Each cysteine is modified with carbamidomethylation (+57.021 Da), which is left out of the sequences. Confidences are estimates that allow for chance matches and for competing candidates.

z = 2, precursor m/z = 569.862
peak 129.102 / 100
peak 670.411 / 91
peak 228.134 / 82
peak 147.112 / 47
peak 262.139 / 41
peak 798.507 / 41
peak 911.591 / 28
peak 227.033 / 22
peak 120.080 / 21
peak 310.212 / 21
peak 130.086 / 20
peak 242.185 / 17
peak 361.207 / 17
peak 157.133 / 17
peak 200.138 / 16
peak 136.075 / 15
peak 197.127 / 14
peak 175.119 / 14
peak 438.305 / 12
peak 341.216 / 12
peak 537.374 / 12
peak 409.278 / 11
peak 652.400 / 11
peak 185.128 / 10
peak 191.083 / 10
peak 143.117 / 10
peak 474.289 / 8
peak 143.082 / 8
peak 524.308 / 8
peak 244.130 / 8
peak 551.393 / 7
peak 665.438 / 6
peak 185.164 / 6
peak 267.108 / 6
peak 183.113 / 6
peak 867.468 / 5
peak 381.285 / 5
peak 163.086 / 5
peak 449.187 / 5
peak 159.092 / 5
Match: [+43.0058]-AIIKPVIVDK (fairly high, 90%)
Molecular formula: C53H95N13O14; Monoisotopic mass: 1137.7121 Da; Intensity explained: 76%; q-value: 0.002; Protein: Leucine zipper protein 1 (LUZP1, Q86V48)
Fragment matches:
peak 129.102 / 100 = y1-H2O
peak 670.411 / 91 = y6
peak 228.134 / 82 = b2
peak 147.112 / 47 = y1
peak 262.139 / 41 = y2
peak 798.507 / 41 = y7
peak 911.591 / 28 = y8
peak 227.033 / 22 = unknown
peak 120.080 / 21 = unknown
peak 310.212 / 21 = PVI internal
peak 130.086 / 20 = y1-NH3
peak 242.185 / 17 = IK internal
peak 361.207 / 17 = y3
peak 157.133 / 17 = unknown
peak 200.138 / 16 = a2
peak 136.075 / 15 = unknown
peak 197.127 / 14 = PV internal
peak 175.119 / 14 = unknown
peak 438.305 / 12 = IKPV internal
peak 341.216 / 12 = b3
peak 537.374 / 12 = unknown
peak 409.278 / 11 = PVIV internal
peak 652.400 / 11 = y6-H2O
peak 185.128 / 10 = unknown
peak 191.083 / 10 = unknown
peak 143.117 / 10 = unknown
peak 474.289 / 8 = y4
peak 143.082 / 8 = unknown
peak 524.308 / 8 = PVIVD internal
peak 244.130 / 8 = y2-H2O
peak 551.393 / 7 = unknown
peak 665.438 / 6 = b6
peak 185.164 / 6 = unknown
peak 267.108 / 6 = unknown
peak 183.113 / 6 = unknown
peak 867.468 / 5 = unknown
peak 381.285 / 5 = unknown
peak 163.086 / 5 = unknown
peak 449.187 / 5 = unknown
peak 159.092 / 5 = unknown

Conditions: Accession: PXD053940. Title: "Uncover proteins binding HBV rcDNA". Sample source (organism): Homo sapiens. The sample: strain: HepG2-NTCP-K7; material: cell extract; time: 5 min; extract: streptavidin bead pull-down, urea elution. The protease here was trypsin. Fragmentation by HCD; spectra measured on Orbitrap Exploris 480.